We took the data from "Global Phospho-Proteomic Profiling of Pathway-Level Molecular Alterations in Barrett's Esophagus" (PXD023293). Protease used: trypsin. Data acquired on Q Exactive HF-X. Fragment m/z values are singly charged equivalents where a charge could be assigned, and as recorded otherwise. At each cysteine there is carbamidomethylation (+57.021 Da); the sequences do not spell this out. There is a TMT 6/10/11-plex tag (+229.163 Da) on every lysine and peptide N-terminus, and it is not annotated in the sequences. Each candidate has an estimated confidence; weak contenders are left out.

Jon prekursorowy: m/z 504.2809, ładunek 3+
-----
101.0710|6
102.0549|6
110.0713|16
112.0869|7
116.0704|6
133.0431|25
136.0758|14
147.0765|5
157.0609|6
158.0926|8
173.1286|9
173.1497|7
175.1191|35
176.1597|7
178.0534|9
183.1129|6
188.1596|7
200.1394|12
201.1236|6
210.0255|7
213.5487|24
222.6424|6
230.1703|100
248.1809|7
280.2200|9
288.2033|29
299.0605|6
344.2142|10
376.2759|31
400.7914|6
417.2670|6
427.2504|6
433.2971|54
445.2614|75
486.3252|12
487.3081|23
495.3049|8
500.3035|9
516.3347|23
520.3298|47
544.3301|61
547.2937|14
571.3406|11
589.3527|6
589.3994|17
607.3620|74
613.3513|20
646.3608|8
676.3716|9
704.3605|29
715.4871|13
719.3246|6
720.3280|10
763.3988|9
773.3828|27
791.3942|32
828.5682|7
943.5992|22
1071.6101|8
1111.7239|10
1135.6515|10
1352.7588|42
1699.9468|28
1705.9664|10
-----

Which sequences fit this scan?
NTVCSLSSGK
Posterior probability: 99%

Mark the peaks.
230.1703 = intact tag, 445.2614 = b2, 607.3620 = y4, 544.3301 = b3, 433.2971 = y2, 520.3298 = y3, 791.3942 = b5, 376.2759 = y1, 704.3605 = b4, 773.3828 = b5-H2O, 133.0431 = imm(C(cam)), 516.3347 = a3, 344.2142 = b1, 763.3988 = a5, 173.1286 = int TV-CO, 417.2670 = a2, 427.2504 = b2-H2O, 201.1236 = int TV, 589.3527 = y4-H2O, 183.1129 = int TV-H2O

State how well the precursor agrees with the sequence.
theoretical_mz=504.2815; error=-1.2 ppm.

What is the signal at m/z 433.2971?
The m/z 433.2971 peak is y2, meaning the last 2 residues (GK), charge 1+.

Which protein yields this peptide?
Phospholipase A-2-activating protein (PLAA, Q9Y263), residues 113 to 122.